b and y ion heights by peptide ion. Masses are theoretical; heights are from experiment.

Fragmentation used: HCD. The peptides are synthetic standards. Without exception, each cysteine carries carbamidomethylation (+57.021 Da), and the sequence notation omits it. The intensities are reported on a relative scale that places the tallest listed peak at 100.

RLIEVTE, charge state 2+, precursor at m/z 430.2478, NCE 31
m/z 148.060 intensiteit 50 = y1
m/z 249.108 intensiteit 32 = y2
m/z 270.192 intensiteit 3 = b2
m/z 356.721 intensiteit 4 = b6^2
m/z 383.277 intensiteit 12 = b3
m/z 512.319 intensiteit 100 = b4
m/z 611.388 intensiteit 48 = b5
m/z 712.435 intensiteit 14 = b6

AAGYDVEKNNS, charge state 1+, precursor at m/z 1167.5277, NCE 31
m/z 462.231 intensiteit 100 = y4
m/z 478.193 intensiteit 56 = b5
m/z 577.262 intensiteit 39 = b6
m/z 591.273 intensiteit 58 = y5
m/z 690.342 intensiteit 23 = y6
m/z 706.304 intensiteit 22 = b7
m/z 834.399 intensiteit 23 = b8
m/z 948.442 intensiteit 30 = b9
m/z 1062.485 intensiteit 34 = b10

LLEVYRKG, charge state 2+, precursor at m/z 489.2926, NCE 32
m/z 204.134 intensiteit 3 = y2
m/z 227.175 intensiteit 20 = b2
m/z 311.687 intensiteit 2 = y5^2
m/z 356.218 intensiteit 6 = b3
m/z 360.235 intensiteit 3 = y3
m/z 376.208 intensiteit 4 = y6^2
m/z 432.751 intensiteit 15 = y7^2
m/z 523.299 intensiteit 20 = y4
m/z 622.367 intensiteit 33 = y5
m/z 751.410 intensiteit 100 = y6
m/z 864.494 intensiteit 20 = y7

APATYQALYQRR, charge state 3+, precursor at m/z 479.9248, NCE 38
m/z 169.097 intensiteit 28 = b2
m/z 175.119 intensiteit 29 = y1
m/z 240.134 intensiteit 2 = b3
m/z 368.217 intensiteit 2 = y5^2
m/z 403.735 intensiteit 5 = y6^2
m/z 467.764 intensiteit 10 = y7^2
m/z 549.296 intensiteit 23 = y8^2
m/z 599.820 intensiteit 60 = y9^2
m/z 622.342 intensiteit 4 = y4
m/z 632.328 intensiteit 3 = b11^2
m/z 635.339 intensiteit 100 = y10^2
m/z 683.865 intensiteit 15 = y11^2
m/z 735.426 intensiteit 3 = y5
m/z 806.463 intensiteit 4 = y6
m/z 934.522 intensiteit 4 = y7
m/z 1097.585 intensiteit 2 = y8